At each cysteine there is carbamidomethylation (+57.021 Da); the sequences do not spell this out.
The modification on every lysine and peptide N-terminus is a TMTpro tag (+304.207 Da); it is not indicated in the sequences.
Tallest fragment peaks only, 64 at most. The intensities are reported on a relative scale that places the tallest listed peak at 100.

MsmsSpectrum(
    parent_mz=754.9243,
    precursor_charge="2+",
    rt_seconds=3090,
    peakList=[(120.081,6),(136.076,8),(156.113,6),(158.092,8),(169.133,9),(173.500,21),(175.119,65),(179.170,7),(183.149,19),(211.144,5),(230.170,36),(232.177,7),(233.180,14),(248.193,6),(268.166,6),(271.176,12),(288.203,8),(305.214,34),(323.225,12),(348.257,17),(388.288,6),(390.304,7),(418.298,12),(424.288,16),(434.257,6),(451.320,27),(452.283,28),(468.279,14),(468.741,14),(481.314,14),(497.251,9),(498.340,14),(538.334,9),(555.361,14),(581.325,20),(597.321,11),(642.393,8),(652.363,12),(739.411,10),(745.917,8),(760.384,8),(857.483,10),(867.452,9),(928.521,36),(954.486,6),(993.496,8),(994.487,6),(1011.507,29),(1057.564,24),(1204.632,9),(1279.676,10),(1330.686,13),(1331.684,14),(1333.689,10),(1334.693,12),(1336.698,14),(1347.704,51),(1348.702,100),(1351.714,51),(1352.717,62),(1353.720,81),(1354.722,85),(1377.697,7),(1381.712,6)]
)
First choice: FEATNSGPILR 99%
PTMs: only the fixed ones
Theoretical neutral mass: 1507.8319 Da
Backbone bonds with an ion: 8 of 10
Protein: IQ motif containing GTPase activating protein 2 (Iqgap2, A0A8I6AM38)
Taxon: Rattus norvegicus
Measured neutral mass: 1507.834 Da
Fragment assignments: 175.119 is y1+ | 928.521 is y9+ | 305.214 is cleaved tag | 1011.507 is b7+ | 452.283 is b1+ | 1057.564 is y10+ | 581.325 is b2+ | 424.288 is a1+ | 498.340 is y4+ | 555.361 is y5+ | 481.314 is y4-NH3+ | 271.176 is y2-NH3+ | 652.363 is b3+ | 857.483 is y8+ | 739.411 is y7-NH3+ | 538.334 is y5-NH3+ | 867.452 is b5+ | 745.917 is p-H2O++ | 288.203 is y2+ | 642.393 is y6+ | 993.496 is b7-H2O+ | 158.092 is y1-NH3+ | 120.081 is imm F | 268.166 is GPI internal | 954.486 is b6+ | 994.487 is b7-NH3+

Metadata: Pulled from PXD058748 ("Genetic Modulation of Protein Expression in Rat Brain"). The sample is from Rattus norvegicus. Experimental condition: material: whole brain. Digestion protease: trypsin. The fragmentation method was HCD, and the measurements were made on Orbitrap Fusion.